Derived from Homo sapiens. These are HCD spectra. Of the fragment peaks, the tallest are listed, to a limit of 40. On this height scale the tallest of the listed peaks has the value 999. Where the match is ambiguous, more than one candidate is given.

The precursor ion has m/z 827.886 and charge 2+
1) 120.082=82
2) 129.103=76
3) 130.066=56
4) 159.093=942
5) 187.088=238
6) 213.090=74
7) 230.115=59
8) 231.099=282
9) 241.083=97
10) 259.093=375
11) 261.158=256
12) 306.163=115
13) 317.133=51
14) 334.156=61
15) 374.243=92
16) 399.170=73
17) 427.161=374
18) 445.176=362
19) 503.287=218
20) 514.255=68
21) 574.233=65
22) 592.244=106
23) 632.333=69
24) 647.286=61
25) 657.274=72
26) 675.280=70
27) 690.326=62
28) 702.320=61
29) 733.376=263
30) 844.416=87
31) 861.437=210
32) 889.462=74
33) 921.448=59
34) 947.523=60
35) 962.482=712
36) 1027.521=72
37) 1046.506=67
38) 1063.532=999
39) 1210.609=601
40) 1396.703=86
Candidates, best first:
1. EQ(deam)WFTTQTEELNK	0.99
Modified residues: deamidation on Q2
Chemical formula: C73H107N17O27
Calculated monoisotopic mass: 1653.7522 Da
Matched intensity: 87%
Backbone bonds with an ion: 10 of 12
Protein match: Keratin, type I cuticular Ha1 (KRT31, Q15323)
Organism: Homo sapiens
Order not fixed by the main ion series: E1-Q2, N12-K13
Labelled peaks: 1063.53 = y9, 159.09 = immonium W, 962.48 = y8, 1210.61 = y10, 259.09 = b2, 427.16 = b3-18, 445.18 = b3, 231.10 = a2, 733.38 = y6, 261.16 = y2, 503.29 = y4, 861.44 = y7, 306.16 = WF-28 internal, 592.24 = b4, 241.08 = b2-18, 374.24 = y3, 844.42 = y7-17, 1396.70 = y11, 120.08 = immonium F, 129.10 = y1-18, 675.28 = b5-18, 632.33 = y5, 1046.51 = y9-17, 574.23 = b4-18, 690.33 = y11-17^2+, 334.16 = WF internal, 230.12 = TQ internal